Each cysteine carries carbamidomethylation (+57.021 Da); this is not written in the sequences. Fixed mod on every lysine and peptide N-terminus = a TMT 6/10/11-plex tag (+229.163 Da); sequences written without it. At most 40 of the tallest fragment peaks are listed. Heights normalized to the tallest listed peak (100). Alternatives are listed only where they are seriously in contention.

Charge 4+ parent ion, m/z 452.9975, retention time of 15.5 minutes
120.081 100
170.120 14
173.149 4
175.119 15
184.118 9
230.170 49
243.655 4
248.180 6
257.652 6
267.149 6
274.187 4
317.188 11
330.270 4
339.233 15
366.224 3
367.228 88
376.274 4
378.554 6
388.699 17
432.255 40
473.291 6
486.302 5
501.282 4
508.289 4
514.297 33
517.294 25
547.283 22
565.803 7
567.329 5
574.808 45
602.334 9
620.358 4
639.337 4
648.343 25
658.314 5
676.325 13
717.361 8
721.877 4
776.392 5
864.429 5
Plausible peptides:
#1 HFFDKEN(deam)GTVR, almost certain, 99%
PTMs: deamidation on N7
Molecular formula: C76[13C]8H127N19[15N]2O23
Explained intensity: 90%
Protein match: Meiotically up-regulated protein Msb1/Mug8 domain-containing protein (CTHT_0057410, G0SCJ0)
Protein positions: 87-97
Organism: Chaetomium thermophilum
Residues the ladder does not order: G8-T9
Marked peaks:
- 120.081: F immonium
- 367.228: b1
- 230.170: tag ion
- 574.808: y8^2
- 432.255: y4
- 514.297: b2
- 648.343: y9^2
- 517.294: y7^2
- 547.283: y5
- 388.699: b4^2
- 175.119: y1
- 339.233: a1
- 676.325: y6
- 602.334: DKE internal
- 184.118: b1^2
- 717.361: DKEN(deam) internal
- 565.803: y8-18^2
- 257.652: b2^2
- 378.554: b5^3
- 473.291: DK internal
- 486.302: a2
- 776.392: b4
- 567.329: b5^2
- 658.314: y6-18
- 639.337: y9-18^2
- 620.358: FDK internal
- 274.187: y2
- 508.289: y7-18^2
- 721.877: y10^2

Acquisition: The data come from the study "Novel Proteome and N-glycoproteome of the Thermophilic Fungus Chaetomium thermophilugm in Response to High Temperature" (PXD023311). Sample source (organism): Thermochaetoides thermophila. Conditions of this sample: strain: CGMCC 3.17990; material: mycelium; medium: CCM medium; time: 3 days growth; temperature: 30, 50 and 55 °C mixed in one TMT set; fraction: 1. Peptides were generated by digestion with trypsin. Mass spectrometer: Q Exactive Plus. Fragmentation method: HCD.